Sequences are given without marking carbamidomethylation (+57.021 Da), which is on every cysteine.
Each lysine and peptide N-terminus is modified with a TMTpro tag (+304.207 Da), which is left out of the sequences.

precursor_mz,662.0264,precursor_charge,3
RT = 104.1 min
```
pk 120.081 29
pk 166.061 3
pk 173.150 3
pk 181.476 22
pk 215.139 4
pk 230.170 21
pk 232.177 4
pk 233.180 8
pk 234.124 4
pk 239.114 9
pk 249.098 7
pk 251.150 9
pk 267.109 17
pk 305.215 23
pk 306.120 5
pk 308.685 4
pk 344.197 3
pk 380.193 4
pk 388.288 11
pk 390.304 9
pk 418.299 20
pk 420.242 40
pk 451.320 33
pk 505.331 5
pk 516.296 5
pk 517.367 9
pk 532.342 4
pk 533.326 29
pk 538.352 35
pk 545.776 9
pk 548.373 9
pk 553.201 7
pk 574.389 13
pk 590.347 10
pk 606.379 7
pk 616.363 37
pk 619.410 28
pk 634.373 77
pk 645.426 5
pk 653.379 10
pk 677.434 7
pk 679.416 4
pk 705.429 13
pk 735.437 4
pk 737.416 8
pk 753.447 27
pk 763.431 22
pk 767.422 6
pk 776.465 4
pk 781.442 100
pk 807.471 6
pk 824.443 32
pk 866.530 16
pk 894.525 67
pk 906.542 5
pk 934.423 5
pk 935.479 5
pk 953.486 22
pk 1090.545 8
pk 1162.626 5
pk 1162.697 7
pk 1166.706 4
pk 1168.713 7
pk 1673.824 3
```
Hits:
* DLTFLHEGNDSK | 0.99
Theoretical neutral mass: 1983.0559 Da
Explained intensity: 71%
Bond coverage: 11 of 11
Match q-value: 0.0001
Order not shown by the fragments: none
Peaks accounted for:
120.08  Imm-F
215.14  internal LT
239.11  internal HE-CO
249.10  internal HE-H2O
251.15  internal LH
267.11  internal HE
305.22  intact tag
380.19  internal LHE
420.24  b1
451.32  y1
505.33  a2
516.30  b6^2
533.33  b2
538.35  y2
545.78  y7^2
606.38  a3
616.36  b3-H2O
634.37  b3
653.38  y3
753.45  a4
763.43  b4-H2O
767.42  y4
781.44  b4
824.44  y5
866.53  a5
894.53  b5
935.48  y6-H2O
953.49  y6
1090.55  y7

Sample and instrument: Organisms in this study: Homo sapiens and Mus musculus. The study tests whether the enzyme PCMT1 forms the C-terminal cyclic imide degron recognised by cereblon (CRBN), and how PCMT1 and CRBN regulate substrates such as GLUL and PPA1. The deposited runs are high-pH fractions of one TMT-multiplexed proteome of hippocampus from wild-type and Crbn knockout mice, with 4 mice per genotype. Conditions of this sample: run type: fraction series; material: hippocampus; tmt channels: wild type and Crbn knockout mice (4 each); fraction: 7. The digest was prepared with trypsin. These are HCD spectra acquired on Orbitrap Eclipse.